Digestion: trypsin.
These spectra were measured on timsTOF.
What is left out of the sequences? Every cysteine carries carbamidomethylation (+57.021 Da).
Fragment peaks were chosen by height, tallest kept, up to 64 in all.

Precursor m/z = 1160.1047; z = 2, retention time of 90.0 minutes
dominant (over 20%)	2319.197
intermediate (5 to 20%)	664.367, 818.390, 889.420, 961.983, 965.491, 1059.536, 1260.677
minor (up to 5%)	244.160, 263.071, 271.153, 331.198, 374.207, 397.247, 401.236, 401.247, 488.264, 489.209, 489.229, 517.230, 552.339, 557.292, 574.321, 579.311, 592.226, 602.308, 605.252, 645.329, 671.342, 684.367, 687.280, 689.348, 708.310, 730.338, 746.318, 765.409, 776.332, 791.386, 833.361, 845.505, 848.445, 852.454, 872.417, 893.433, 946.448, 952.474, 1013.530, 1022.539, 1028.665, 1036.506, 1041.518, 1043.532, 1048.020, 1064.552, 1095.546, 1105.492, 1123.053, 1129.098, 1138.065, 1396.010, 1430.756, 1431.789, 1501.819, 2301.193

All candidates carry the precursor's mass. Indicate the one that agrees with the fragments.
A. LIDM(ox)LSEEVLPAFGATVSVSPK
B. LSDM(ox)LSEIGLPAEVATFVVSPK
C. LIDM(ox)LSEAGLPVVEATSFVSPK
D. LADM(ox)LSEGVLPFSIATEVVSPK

C
The matched b and y ions number 5 for A, 2 for B, 13 for C and 2 for D.

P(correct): 99%
Explained peaks: [(244.160, "y2"), (331.198, "y3"), (664.367, "y6"), (765.409, "y7"), (965.491, "y9"), (1064.552, "y10"), (1260.677, "y12"), (1430.756, "y14"), (1501.819, "y15"), (489.229, "b4"), (602.308, "b5"), (689.348, "b6"), (818.390, "b7"), (889.420, "b8"), (946.448, "b9"), (1059.536, "b10"), (671.342, "b6-H2O"), (1041.518, "b10-H2O"), (574.321, "a5"), (2319.197, "parent")]